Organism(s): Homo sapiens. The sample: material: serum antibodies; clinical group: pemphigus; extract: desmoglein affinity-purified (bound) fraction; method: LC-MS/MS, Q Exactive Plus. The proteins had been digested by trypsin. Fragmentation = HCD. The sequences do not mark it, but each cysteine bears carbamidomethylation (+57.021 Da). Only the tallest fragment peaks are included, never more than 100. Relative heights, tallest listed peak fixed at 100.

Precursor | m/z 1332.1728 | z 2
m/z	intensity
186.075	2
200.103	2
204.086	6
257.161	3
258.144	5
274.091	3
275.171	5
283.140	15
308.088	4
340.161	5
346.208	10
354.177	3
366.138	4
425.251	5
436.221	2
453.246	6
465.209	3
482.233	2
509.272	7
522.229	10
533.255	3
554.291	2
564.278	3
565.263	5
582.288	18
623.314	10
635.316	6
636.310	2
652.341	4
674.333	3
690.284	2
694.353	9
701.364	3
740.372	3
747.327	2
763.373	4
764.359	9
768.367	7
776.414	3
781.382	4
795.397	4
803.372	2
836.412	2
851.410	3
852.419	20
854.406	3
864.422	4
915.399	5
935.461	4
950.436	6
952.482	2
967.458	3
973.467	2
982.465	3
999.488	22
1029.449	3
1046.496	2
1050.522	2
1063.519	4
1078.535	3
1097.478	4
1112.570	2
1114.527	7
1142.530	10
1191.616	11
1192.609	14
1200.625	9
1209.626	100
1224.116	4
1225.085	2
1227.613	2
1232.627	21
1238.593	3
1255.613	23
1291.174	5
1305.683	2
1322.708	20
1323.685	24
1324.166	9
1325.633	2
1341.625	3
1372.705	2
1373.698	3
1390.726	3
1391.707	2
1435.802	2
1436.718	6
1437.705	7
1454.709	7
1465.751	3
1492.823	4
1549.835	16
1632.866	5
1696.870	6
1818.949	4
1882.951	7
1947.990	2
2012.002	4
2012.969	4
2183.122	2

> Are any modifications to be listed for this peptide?
Yes (oxidation on M10).

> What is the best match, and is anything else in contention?
QAPGQGLEWM(ox)GGIIPIFGTANYAQK
Match probability: 0.99
Next best: -

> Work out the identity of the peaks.
b2 200.103, y2-H2O 257.161, y2-NH3 258.144, y2 275.171, int PGQ 283.140, int PGQG 340.161, y3 346.208, b4 354.177, int PGQGL 453.246, b5-NH3 465.209, b5 482.233, y4 509.272, b6-NH3 522.229, int PGQGLE 582.288, y5 623.314, b7-NH3 635.316, b7 652.341, y6 694.353, b8-H2O 763.373, b8-NH3 764.359, b8 781.382, y7 795.397, y8 852.419, b9-NH3 950.436, b9 967.458, y9-NH3 982.465, y9 999.488, b10-NH3 1097.478, y10 1112.570, y11-H2O 1191.616, y11-NH3 1192.609, y23-CH4SO++ 1200.625, y11 1209.626, y23-NH3++ 1224.116, y23++ 1232.627, y12-NH3 1305.683, y12 1322.708, b13 1341.625, y13 1435.802, b14 1454.709, y14 1492.823, y15 1549.835, y16-CH4SO 1632.866, y16 1696.870, y17-CH4SO 1818.949, y17 1882.951, y18-CH4SO 1947.990, y18 2012.002

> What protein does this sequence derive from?
Immunoglobulin heavy variable 1-69D (IGHV1-69D, A0A0B4J2H0), residues 58 to 82; number of other genes with the same peptide: 1.

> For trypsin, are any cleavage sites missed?
There are none.

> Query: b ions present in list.
b2, b4, b5, b7, b8, b9, b13 and b14.

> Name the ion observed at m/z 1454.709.
m/z 1454.709 corresponds to b14, i.e. the first 14 residues (QAPGQGLEWMGGII), charge 1+.